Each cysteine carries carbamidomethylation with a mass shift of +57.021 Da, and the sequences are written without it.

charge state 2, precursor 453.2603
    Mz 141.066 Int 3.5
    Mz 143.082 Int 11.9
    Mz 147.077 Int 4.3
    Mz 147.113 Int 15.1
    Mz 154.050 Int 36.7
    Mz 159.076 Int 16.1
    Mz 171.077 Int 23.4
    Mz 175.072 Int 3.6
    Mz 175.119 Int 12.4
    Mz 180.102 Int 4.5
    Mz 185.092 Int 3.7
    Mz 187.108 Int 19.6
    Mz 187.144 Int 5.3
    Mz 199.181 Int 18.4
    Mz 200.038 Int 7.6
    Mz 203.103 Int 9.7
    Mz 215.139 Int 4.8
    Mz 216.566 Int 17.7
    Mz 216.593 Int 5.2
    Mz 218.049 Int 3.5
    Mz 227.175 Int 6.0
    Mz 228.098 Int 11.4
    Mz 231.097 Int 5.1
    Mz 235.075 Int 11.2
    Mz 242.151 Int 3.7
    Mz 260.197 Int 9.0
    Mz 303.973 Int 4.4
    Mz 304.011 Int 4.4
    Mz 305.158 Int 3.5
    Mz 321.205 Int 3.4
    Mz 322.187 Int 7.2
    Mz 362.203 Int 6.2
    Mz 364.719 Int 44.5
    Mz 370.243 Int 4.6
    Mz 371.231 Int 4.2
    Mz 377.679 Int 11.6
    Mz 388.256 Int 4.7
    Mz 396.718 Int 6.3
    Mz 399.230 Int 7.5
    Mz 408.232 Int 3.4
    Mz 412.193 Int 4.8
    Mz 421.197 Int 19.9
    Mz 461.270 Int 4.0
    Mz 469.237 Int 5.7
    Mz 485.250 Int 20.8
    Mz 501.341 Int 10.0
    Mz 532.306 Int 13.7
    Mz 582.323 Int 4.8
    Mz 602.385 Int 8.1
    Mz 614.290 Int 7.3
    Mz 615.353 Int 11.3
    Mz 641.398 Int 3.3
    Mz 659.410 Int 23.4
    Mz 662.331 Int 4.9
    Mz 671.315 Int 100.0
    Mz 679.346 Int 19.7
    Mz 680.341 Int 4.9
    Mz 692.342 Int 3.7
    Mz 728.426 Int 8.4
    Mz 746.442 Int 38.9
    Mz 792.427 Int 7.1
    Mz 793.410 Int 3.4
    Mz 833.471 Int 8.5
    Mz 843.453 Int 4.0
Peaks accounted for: 147.113: y1 +K; 362.203: y3 +NT; 461.270: y4 +V; 532.306: y5 +A; 679.346: y6 +M[Oxidation]; 792.427: y7 +L; 396.718: y7^2; 227.175: b2 +IL; 728.426: y7-64; 364.719: y7-64^2; 199.181: a2
Proposed peptide: ILM[Oxidation]AVNTK
Estimated probability: 0.90
Modified residues: oxidation on M3; Elemental formula: C39H72N10O12S; Precursor mass error: +0.9 ppm; Explained intensity: 20%; Bonds covered: 6 of 7; Source protein: Membrane-associated progesterone receptor component 2 (pgrmc2, Q7SZC7); Location: 97-104; Residues whose order the peaks leave open: N6-T7

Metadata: The sample originates from Danio rerio. The sample: material: photoreceptor outer segments (retina); genotype: bbs1 knockout; time: adult, 5 months; extract: sucrose gradient enriched outer segments. The enzyme used for digestion was trypsin. Instrument: Q Exactive HF; fragmentation: HCD.